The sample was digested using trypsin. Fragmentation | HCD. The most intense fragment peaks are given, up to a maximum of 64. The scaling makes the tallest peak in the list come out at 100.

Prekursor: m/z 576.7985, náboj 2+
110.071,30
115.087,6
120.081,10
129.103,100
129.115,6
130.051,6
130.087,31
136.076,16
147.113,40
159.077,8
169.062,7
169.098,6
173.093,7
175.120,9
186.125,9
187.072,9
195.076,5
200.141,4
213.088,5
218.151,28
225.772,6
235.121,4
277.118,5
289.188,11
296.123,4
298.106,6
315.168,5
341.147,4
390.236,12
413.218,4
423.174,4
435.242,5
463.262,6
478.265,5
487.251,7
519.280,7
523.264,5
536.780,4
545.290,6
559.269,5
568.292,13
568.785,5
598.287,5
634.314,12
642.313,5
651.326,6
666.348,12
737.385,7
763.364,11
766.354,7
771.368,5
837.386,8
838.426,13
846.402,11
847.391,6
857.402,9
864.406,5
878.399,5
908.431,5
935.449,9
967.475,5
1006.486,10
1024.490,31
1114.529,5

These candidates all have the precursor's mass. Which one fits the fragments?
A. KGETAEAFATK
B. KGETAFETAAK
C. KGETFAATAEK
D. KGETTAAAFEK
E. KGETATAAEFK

B

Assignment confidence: 0.99
Matched peaks:
m/z 129.103: y1-H2O
m/z 147.113: y1
m/z 130.087: y1-NH3
m/z 1024.490: y10
m/z 218.151: y2
m/z 568.292: precursor-NH3^2
m/z 838.426: y8
m/z 390.236: y4
m/z 666.348: y6
m/z 634.314: b6
m/z 763.364: b7
m/z 289.188: y3
m/z 846.402: b8-H2O
m/z 120.081: F immonium
m/z 1006.486: b10
m/z 186.125: b2
m/z 935.449: b9
m/z 187.072: internal GE
m/z 159.077: internal GE-CO
m/z 169.062: internal GE-H2O
m/z 173.093: internal TA
m/z 487.251: b5
m/z 737.385: y7
m/z 519.280: y5
m/z 169.098: b2-NH3
m/z 847.391: b8-NH3
m/z 864.406: b8
m/z 967.475: y9
m/z 277.118: internal FE
m/z 315.168: b3
m/z 200.141: y2-H2O
m/z 235.121: b5-H2O^2